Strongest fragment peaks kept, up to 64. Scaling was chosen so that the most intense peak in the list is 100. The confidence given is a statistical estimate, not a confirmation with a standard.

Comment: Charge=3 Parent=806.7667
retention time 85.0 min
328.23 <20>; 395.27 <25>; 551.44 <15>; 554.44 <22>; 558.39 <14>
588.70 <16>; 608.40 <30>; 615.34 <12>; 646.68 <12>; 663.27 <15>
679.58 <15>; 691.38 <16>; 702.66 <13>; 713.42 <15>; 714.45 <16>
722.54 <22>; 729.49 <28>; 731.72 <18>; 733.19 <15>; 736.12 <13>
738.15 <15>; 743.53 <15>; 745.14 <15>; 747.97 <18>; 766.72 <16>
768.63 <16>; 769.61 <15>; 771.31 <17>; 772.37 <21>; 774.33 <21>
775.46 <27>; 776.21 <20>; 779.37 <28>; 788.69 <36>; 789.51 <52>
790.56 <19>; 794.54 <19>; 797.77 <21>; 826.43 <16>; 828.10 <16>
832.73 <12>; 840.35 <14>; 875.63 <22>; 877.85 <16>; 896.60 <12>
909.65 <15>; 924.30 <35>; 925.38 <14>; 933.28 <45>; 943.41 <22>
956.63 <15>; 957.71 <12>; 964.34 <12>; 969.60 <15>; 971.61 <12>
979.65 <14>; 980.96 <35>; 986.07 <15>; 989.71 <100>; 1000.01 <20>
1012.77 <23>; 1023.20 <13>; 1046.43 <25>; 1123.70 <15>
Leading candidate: DVLLLDVTPLSLGIETMGGVM[Oxidation]TK
Certainty: good, 95%
Molecular formula: C106H184N24O35S2; Theoretical neutral mass: 2417.2797 Da; Mass error: -0.6 ppm; Intensity explained: 33%; Bonds covered: 11 of 22; Observed mass: 2417.278 Da; Stretches of unproven order: D1-L3, P9-I14, T16-M17, G19-V20, M21-K23
Annotated peaks:
ion	m/z
y19²⁺	989.71
y18²⁺	933.28
y18-H2O²⁺	924.30
y6	608.40
y15²⁺	775.46
y20²⁺	1046.43
y3	395.27
b20²⁺	1012.77
b5	554.44
y17²⁺	875.63
b3	328.23
b7	768.63
y5	551.44
y9	969.60
y8	840.35

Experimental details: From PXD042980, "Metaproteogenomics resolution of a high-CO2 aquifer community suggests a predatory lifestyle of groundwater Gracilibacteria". Metaproteogenomics of a high-CO2 cold-water geyser groundwater community enriched in Gracilibacteria, sampled over a 12-day time series. Groundwater was sequentially filtered onto 0.2-µm and 0.1-µm filters; metaproteomes were measured for a time series of 0.2-µm filters, pooled size fractions and a bulk 0.1-µm filter to infer Gracilibacteria lifestyle from expressed proteins. Recorded for this sample: organism: groundwater microbial community; material: filtered groundwater biomass; setting: high-CO2 cold-water geyser groundwater; extract: SDS protein extract, in-gel tryptic digest. Peptides were generated by digestion with trypsin. Acquisition: CID on LTQ Orbitrap Elite. Fragments were measured at unit resolution, so match them within 0.5 m/z.